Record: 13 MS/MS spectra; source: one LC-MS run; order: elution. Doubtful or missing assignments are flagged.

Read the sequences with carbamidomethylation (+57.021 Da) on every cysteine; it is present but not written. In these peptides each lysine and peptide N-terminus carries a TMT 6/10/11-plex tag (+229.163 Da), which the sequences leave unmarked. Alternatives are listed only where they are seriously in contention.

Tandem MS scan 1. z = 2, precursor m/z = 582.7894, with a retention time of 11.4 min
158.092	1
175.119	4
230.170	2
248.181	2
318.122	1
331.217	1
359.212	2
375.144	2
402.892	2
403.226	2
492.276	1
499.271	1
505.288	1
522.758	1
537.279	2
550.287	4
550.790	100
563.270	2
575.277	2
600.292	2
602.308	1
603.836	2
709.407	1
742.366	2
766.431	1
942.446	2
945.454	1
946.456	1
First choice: EGM[Oxidation]PIGCR [probable]
Ion assignments: y1-NH3 at 158.092 | y1 at 175.119 | cleaved tag at 230.170 | y2-NH3 at 318.122 | a1 at 331.217 | b1 at 359.212 | y3-NH3 at 375.144 | b3-CH4SO at 499.271 | p-CH4SO++ at 550.790 | b3 at 563.270 | y5 at 602.308 | b5-CH4SO at 709.407 | y7-CH4SO at 742.366 | b6-CH4SO at 766.431

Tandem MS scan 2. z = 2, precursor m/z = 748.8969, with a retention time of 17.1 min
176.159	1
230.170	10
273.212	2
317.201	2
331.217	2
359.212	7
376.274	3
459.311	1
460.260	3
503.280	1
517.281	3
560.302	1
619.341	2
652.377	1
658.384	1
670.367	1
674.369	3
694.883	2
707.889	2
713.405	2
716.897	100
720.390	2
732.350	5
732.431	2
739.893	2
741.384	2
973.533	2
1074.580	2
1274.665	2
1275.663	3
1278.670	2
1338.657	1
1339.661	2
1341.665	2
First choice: ETGPVTCM[Oxidation]K [probable]
Ion assignments: cleaved tag at 230.170 | a1 at 331.217 | b1 at 359.212 | y1 at 376.274 | y2-CH4SO at 459.311 | b2 at 460.260 | b3 at 517.281 | y3-CH4SO at 619.341 | b5 at 713.405 | p-CH4SO++ at 716.897 | y4-CH4SO at 720.390 | p-H2O++ at 739.893 | y7-CH4SO at 973.533 | y8-CH4SO at 1074.580

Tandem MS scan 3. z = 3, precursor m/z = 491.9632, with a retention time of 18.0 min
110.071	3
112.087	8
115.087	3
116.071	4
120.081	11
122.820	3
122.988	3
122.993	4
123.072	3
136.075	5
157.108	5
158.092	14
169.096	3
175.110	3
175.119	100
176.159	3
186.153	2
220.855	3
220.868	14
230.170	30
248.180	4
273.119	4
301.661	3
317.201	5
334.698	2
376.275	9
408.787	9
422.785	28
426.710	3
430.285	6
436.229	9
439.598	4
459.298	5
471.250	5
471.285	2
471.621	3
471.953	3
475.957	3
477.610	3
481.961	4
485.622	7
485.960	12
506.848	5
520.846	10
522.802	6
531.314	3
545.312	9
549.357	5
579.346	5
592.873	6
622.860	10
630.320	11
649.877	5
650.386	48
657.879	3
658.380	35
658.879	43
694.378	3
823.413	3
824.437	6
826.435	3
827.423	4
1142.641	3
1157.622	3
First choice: SLGKPVGSDR [confident]
Ion assignments: imm R-NH3 at 112.087 | y1-H2O at 157.108 | y1-NH3 at 158.092 | y1 at 175.119 | cleaved tag at 230.170 | y2-NH3 at 273.119 | b1 at 317.201 | b4++ at 422.785 | b2 at 430.285 | p-H2O+++ at 485.960 | b6++ at 520.846 | y8++ at 522.802 | b7++ at 549.357 | y9++ at 579.346 | b8++ at 592.873 | y6 at 630.320 | b9++ at 650.386

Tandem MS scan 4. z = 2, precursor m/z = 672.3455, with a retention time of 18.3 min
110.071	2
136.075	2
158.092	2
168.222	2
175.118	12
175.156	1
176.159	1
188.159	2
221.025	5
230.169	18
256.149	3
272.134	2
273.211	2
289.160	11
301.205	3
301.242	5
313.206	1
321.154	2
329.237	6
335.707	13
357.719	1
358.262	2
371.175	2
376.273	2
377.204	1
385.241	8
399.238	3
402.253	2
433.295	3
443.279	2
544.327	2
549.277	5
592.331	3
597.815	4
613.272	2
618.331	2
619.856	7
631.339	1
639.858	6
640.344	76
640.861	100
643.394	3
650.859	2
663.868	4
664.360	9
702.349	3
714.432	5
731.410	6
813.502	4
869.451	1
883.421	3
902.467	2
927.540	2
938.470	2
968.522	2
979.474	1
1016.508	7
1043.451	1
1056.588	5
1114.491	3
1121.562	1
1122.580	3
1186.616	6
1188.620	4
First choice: ATLTDM[Oxidation]QYR [probable]
Ion assignments: imm Y at 136.075 | y1-NH3 at 158.092 | y1 at 175.118 | cleaved tag at 230.169 | a1 at 273.211 | b1 at 301.205 | y2-NH3 at 321.154 | b2 at 402.253 | y4-CH4SO at 549.277 | y4 at 613.272 | p-CH4SO++ at 640.344 | b5 at 731.410 | y8-CH4SO at 979.474
Further peaks fit a co-eluting peptide: VNTVAVNENR, 2+, precursor 672.88. Ions: y2 at 289.160 | b2 at 443.279 | b3 at 544.327 | b4 at 643.394 | y6 at 702.349 | b5 at 714.432 | b6 at 813.502 | y8 at 902.467 | b7 at 927.540 | y9 at 1016.508 | b8 at 1056.588

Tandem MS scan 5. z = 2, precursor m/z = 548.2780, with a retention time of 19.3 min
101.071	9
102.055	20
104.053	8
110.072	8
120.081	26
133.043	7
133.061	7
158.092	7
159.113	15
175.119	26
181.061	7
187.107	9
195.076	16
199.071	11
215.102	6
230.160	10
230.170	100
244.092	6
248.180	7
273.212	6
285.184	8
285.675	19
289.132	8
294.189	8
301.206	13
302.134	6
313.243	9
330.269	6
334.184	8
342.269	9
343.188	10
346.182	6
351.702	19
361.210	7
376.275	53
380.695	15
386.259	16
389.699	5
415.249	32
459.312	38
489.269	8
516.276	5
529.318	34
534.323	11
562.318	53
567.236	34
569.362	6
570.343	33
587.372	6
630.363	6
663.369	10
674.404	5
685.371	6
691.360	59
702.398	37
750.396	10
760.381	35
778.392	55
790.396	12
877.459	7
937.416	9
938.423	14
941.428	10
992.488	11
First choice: ALDTCMR [probable]
Ion assignments: imm M at 104.053 | imm C(cam) at 133.043 | y1-NH3 at 158.092 | y1 at 175.119 | cleaved tag at 230.170 | a1 at 273.212 | y2-NH3 at 289.132 | b1 at 301.206 | b3 at 529.318 | y4 at 567.236 | b4 at 630.363 | b5 at 790.396

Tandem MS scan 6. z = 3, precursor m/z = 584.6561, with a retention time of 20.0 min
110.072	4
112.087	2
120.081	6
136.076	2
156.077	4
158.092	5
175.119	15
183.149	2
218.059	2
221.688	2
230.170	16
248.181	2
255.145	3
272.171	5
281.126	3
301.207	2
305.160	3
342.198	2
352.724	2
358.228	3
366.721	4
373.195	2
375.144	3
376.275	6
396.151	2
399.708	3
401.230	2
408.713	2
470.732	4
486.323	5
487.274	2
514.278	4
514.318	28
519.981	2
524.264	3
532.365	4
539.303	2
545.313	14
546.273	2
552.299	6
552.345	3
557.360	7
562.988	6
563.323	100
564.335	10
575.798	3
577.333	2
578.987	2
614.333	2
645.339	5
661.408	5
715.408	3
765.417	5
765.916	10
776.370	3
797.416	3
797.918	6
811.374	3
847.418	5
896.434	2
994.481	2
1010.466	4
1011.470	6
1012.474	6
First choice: AFQRPM[Oxidation]DEGVK [probable]
Ion assignments: imm R-NH3 at 112.087 | imm F at 120.081 | cleaved tag at 230.170 | b1 at 301.207 | b4++ at 366.721 | y1 at 376.275 | y3 at 532.365 | b7++ at 546.273 | p-CH4SO+++ at 563.323 | y4 at 661.408 | b4-NH3 at 715.408
Further peaks fit a co-eluting peptide: QTGEMAFR, 2+, precursor 584.80. Ions: y1 at 175.119 | y4 at 524.264 | b4 at 645.339 | y7 at 811.374 | b6 at 847.418 | b7 at 994.481

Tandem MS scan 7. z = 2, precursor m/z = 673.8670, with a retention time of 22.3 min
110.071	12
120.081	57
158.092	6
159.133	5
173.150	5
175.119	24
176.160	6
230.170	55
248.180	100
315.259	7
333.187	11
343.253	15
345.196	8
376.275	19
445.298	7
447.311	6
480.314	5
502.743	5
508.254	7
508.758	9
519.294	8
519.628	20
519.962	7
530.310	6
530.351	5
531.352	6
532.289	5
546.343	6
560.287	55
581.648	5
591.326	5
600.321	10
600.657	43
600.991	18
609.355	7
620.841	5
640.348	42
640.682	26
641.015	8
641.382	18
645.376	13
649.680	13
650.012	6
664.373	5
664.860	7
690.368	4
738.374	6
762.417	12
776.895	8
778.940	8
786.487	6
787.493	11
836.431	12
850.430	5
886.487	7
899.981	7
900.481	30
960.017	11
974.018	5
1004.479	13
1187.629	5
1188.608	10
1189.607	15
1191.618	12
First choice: LHEYLESAR [probable]
Ion assignments: imm H at 110.071 | y1-NH3 at 158.092 | y1 at 175.119 | cleaved tag at 230.170 | a1 at 315.259 | y3 at 333.187 | b1 at 343.253 | b2 at 480.314 | y8++ at 502.743 | b3 at 609.355 | p-H2O++ at 664.860 | y6 at 738.374 | y8 at 1004.479

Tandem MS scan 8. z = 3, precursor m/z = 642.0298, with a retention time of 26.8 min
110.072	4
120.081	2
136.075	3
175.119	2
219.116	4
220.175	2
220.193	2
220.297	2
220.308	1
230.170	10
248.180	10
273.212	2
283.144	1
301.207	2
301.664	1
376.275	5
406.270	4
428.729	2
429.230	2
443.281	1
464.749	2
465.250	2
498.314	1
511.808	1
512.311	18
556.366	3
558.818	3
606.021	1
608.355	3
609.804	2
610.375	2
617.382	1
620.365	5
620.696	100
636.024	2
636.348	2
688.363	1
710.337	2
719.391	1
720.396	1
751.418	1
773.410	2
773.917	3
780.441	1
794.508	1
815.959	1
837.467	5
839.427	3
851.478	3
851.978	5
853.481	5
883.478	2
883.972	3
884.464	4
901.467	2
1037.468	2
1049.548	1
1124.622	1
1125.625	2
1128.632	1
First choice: AAALVRPDGYTGM[Oxidation]K [probable]
Ion assignments: imm Y at 136.075 | cleaved tag at 230.170 | a1 at 273.212 | b1 at 301.207 | y1 at 376.275 | b6++ at 406.270 | b3 at 443.281 | b8++ at 512.311 | b4 at 556.366 | y4-CH4SO at 617.382 | p-CH4SO+++ at 620.696 | p-H2O+++ at 636.024 | p-NH3+++ at 636.348 | y5-CH4SO at 780.441 | b6-NH3 at 794.508 | y6-CH4SO at 837.467 | y6 at 901.467 | y8-CH4SO at 1049.548

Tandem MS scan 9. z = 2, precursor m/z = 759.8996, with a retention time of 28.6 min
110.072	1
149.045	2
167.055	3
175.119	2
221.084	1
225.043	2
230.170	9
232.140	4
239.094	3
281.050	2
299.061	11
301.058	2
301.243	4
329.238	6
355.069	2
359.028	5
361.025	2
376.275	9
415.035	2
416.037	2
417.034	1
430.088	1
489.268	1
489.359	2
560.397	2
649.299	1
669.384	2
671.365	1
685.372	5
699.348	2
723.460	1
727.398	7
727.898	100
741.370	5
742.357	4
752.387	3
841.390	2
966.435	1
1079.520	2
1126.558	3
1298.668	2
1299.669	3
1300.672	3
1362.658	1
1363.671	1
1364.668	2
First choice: VCCM[Oxidation]YAIK [likely]; or VCCM[Oxidation]YALK [unlikely]
Ion assignments under the best match: cleaved tag at 230.170 | a1 at 301.243 | b1 at 329.238 | y1 at 376.275 | b2 at 489.268 | y2 at 489.359 | y3 at 560.397 | b3 at 649.299 | y4 at 723.460 | p-CH4SO++ at 727.898 | b6-CH4SO at 966.435 | b7-CH4SO at 1079.520 | y7-CH4SO at 1126.558

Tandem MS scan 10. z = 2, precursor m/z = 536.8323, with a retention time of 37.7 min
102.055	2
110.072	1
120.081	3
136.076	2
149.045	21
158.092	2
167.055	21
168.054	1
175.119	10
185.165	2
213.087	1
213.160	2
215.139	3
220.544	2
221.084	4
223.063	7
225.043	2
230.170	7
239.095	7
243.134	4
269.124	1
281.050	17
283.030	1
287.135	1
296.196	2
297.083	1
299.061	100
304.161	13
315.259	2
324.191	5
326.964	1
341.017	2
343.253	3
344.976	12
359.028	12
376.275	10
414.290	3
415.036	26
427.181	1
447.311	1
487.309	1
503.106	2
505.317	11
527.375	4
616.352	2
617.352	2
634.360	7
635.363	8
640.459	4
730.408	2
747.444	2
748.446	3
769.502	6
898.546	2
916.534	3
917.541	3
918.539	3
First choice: IALLEER [likely]; or IAILEER [unlikely]
Ion assignments under the best match: imm E at 102.055 | y1-NH3 at 158.092 | y1 at 175.119 | cleaved tag at 230.170 | y2-NH3 at 287.135 | y2 at 304.161 | a1 at 315.259 | b1 at 343.253 | b2 at 414.290 | b3 at 527.375 | b4 at 640.459 | y6 at 730.408 | b5 at 769.502 | b6 at 898.546

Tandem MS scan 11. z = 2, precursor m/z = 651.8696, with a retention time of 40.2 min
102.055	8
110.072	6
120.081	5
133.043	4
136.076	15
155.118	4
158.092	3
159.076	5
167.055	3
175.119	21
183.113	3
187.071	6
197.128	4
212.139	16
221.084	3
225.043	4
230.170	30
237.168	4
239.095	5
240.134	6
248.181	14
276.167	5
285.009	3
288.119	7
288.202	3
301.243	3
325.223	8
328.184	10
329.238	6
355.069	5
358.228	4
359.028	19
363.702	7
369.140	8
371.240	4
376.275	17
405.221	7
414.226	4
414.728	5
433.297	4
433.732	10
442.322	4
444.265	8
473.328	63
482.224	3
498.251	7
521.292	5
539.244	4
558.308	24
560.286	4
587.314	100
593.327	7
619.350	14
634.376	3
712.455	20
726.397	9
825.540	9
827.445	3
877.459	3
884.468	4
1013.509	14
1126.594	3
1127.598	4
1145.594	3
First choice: VLPLSEMER [probable]
Ion assignments: imm E at 102.055 | y1-NH3 at 158.092 | y1 at 175.119 | cleaved tag at 230.170 | a1 at 301.243 | b1 at 329.238 | b2 at 442.322

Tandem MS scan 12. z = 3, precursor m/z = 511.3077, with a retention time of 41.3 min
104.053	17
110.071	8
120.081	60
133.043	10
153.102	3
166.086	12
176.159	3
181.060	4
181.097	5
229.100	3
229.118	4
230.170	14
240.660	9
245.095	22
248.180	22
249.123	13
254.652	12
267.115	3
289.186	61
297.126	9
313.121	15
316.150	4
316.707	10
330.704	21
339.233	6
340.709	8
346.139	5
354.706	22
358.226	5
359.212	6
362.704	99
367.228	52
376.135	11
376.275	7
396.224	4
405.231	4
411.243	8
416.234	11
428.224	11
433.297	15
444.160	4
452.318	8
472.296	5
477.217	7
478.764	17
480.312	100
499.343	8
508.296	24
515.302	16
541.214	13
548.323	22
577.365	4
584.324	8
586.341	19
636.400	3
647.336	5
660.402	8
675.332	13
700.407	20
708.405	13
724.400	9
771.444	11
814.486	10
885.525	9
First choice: IGVSLDAVDGK [probable]
Ion assignments: cleaved tag at 230.170 | y1 at 376.275 | y2 at 433.297 | b3 at 499.343 | y3 at 548.323 | b6 at 814.486 | b7 at 885.525

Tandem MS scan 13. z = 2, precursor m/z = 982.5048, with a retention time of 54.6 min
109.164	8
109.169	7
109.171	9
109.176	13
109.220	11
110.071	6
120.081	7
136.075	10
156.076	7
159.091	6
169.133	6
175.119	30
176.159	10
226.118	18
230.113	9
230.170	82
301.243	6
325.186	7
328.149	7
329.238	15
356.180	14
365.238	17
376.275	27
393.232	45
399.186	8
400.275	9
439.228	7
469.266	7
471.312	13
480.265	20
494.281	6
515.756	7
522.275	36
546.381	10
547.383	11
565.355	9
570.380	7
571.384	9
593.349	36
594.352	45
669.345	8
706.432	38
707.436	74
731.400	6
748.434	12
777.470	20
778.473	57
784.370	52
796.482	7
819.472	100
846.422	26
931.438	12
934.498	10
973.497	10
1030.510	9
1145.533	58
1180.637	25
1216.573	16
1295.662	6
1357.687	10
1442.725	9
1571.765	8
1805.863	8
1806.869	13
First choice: YEFDFVDAPLVTYR [confident]
Ion assignments: imm F at 120.081 | imm Y at 136.075 | y1 at 175.119 | cleaved tag at 230.170 | a1 at 365.238 | b1 at 393.232 | y3 at 439.228 | a2 at 494.281 | b2 at 522.275 | b3 at 669.345 | y6-NH3 at 731.400 | y6 at 748.434 | b4 at 784.370 | y7 at 819.472 | b5 at 931.438 | y8 at 934.498 | p-H2O++ at 973.497 | b6 at 1030.510 | b7 at 1145.533 | y10 at 1180.637 | b8 at 1216.573 | y11 at 1295.662 | y12 at 1442.725 | y13 at 1571.765

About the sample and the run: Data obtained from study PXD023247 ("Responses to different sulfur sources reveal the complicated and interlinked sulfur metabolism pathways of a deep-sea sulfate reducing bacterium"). Organism(s): Oceanidesulfovibrio marinus. Sample details: run type: fraction series; strain: CS1; material: cells. Proteolysis was carried out with trypsin. Instrument: Q Exactive Plus; fragmentation: HCD.